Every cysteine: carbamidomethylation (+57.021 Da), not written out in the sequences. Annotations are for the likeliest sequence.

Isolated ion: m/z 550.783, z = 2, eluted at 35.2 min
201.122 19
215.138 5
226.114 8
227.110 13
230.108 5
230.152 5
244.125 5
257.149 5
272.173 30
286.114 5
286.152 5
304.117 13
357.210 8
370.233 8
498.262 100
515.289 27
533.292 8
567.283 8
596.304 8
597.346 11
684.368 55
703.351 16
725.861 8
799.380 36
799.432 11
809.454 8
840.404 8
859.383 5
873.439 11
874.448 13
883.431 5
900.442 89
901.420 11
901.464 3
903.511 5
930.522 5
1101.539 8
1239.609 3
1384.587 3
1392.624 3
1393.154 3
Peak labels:
  272.173 y2 +PR
  498.262 y4 +PE
  597.346 y5 +V
  684.368 y6 +S
  799.380 y7 +D
  900.442 y8 +T
  201.122 b2 +SI
  883.431 y8-NH3
  215.138 internal IT
Leading candidate: SITDSVPEPR (confidence 0.99)
Modified residues: none | Chemical formula: C46H77N13O18 | Calculated monoisotopic mass: 1099.5510 Da | Precursor neutral mass: 1099.551 Da

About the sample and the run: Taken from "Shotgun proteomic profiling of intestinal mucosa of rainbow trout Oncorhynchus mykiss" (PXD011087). Sample source (organism): Oncorhynchus mykiss. Conditions of this sample: material: posterior intestinal mucosa; treatment: Yersinia ruckeri biotype 2 (A7959-11) bath exposure; time: 3 days post exposure; extract: FASP tryptic digest. Enzymatic digestion was performed using trypsin. For these measurements the instrument was TripleTOF 5600.